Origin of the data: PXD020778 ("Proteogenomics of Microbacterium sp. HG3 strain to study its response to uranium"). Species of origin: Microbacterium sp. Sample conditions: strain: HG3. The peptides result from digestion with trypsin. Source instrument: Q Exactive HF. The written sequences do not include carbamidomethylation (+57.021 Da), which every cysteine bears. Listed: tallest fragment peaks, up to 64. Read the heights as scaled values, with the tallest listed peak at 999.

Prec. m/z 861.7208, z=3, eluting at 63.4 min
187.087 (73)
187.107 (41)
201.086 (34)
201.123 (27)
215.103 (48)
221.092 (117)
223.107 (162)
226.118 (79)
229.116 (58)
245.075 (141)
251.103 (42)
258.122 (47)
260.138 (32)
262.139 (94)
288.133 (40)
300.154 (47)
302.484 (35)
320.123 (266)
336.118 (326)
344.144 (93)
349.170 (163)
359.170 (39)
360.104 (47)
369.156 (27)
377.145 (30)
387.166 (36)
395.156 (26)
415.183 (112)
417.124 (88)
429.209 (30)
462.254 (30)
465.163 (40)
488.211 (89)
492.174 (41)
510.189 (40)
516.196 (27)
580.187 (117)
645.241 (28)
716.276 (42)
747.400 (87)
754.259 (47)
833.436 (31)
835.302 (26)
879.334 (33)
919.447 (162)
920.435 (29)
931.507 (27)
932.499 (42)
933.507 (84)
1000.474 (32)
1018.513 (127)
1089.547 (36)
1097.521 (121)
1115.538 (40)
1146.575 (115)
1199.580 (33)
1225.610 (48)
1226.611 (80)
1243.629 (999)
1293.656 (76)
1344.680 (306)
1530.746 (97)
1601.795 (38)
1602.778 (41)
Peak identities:
1243.629,y(12)
336.118,internal YGD
1344.680,y(13)
320.123,b(3)-H2O
349.170,y(3)
223.107,internal SY-CO
919.447,y(8)
245.075,internal DE
1018.513,y(9)
221.092,internal YG
1146.575,y(11)
415.183,internal DVEA
1530.746,y(14)
262.139,y(2)
344.144,internal EDV
488.211,internal EAWT
417.124,internal GDED
747.400,y(6)
1226.611,y(12)-NH3
226.118,internal PGA
229.116,internal VE
215.103,internal DV
1225.610,y(12)-H2O
360.104,internal DED
258.122,internal AW
754.259,b(7)
300.154,internal VEA
251.103,internal SY
492.174,b(5)-H2O
187.107,internal DV-CO
510.189,b(5)
288.133,internal WT
465.163,internal YGDE
359.170,internal AWT
1601.795,y(15)
1089.547,y(10)
387.166,internal EAW
201.086,internal EA
260.138,internal WT-CO
377.145,b(4)-H2O
462.254,y(4)
201.123,internal IS
369.156,internal EAW-H2O
395.156,b(4)
835.302,b(8)-H2O
First choice: SSYGDEDVEAWTPGAVGDREISDK - 98%
Error: -0.1 ppm | Matched intensity: 83% | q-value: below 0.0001